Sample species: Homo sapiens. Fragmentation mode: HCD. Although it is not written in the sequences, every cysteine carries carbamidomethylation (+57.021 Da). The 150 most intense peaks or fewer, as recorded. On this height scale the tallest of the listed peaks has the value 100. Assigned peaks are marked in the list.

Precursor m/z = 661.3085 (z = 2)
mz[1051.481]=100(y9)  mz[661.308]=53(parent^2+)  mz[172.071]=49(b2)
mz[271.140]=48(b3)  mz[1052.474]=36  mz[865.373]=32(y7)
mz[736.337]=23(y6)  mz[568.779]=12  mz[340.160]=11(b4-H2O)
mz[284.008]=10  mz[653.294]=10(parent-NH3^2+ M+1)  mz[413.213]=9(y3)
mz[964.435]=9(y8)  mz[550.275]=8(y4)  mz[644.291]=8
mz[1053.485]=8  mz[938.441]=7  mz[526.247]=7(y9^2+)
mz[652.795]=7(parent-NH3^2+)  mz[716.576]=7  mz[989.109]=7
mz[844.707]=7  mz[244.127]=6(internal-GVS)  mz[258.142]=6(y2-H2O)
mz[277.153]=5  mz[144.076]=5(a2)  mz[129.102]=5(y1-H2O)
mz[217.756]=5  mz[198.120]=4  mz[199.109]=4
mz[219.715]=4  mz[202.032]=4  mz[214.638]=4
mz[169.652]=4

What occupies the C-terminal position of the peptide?
Lysine (K)

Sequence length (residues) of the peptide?
Length: 12 residues.

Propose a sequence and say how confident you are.
NGVSVEGEHHEK
Confidence: almost certain

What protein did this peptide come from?
Protein lin-7 homolog A (LIN7A, O14910), residues 159 to 170 (not unique: other genes encoding it, 1).

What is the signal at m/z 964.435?
mz=964.435; ion=y8; description=the last 8 residues (VEGEHHEK), charge 1+

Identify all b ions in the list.
b2 and b3.

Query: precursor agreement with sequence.
A theoretical m/z of 661.3102 puts the error at -2.6 ppm.